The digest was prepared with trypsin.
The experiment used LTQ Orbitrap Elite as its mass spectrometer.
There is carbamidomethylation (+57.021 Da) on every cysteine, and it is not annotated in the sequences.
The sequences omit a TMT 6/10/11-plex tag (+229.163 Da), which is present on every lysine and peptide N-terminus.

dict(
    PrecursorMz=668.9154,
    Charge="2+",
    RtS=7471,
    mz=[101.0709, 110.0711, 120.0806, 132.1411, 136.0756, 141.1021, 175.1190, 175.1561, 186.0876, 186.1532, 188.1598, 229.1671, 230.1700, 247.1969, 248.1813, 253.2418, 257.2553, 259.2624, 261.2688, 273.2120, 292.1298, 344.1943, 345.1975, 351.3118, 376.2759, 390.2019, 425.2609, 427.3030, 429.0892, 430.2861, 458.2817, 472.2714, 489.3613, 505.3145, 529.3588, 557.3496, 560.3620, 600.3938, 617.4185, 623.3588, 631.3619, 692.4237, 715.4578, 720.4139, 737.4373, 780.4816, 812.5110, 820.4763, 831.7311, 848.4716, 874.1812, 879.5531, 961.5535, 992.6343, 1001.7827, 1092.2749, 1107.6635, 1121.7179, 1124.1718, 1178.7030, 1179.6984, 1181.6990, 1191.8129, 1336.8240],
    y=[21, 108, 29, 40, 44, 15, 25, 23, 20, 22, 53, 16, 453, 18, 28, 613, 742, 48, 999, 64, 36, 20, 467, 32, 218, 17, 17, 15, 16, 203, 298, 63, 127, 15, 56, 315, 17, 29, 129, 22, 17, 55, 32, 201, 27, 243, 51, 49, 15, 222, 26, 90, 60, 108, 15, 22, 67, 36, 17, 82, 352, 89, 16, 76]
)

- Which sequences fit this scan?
  DIVYQLK (0.99)

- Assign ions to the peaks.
  345.1975: b1, 230.1700: cleaved tag, 557.3496: b3, 458.2817: b2, 780.4816: y4, 848.4716: b5, 376.2759: y1, 430.2861: a2, 720.4139: b4, 617.4185: y3, 489.3613: y2, 992.6343: y6, 879.5531: y5, 1336.8240: precursor, 961.5535: b6, 529.3588: a3, 820.4763: a5, 136.0756: imm(Y), 600.3938: y3-NH3, 101.0709: imm(Q)